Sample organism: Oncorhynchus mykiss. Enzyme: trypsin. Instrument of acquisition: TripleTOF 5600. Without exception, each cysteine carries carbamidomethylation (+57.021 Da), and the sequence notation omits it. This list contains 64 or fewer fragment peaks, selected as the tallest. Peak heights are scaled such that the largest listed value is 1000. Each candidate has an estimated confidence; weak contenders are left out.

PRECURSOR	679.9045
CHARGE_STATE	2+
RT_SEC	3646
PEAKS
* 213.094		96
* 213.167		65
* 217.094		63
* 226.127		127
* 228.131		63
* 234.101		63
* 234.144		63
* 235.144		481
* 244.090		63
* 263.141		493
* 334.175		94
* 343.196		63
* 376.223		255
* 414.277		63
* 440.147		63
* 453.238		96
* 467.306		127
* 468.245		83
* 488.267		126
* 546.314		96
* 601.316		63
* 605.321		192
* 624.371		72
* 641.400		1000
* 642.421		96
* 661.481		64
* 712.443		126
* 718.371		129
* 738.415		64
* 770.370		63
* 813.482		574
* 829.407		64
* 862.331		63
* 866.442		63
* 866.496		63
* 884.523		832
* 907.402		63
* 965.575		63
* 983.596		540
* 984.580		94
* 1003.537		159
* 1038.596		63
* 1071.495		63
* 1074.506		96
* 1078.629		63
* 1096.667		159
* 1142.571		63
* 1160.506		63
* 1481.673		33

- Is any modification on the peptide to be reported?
  No, none.

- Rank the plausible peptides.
  YVIVATAPGLNLK 0.99

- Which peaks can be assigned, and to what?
  y6 at 641.40 | y9 at 884.52 | y8 at 813.48 | y10 at 983.60 | b2 at 263.14 | a2 at 235.14 | b3 at 376.22 | y11 at 1096.67 | y7 at 712.44 | y6-NH3 at 624.37 | VATA internal at 343.20 | y9-H2O at 866.50 | y10-H2O at 965.58

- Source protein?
  Amine oxidase (GSONMT00032668001, A0A060XVH7), residues 154 to 166; the same sequence is also encoded elsewhere (other genes: 1).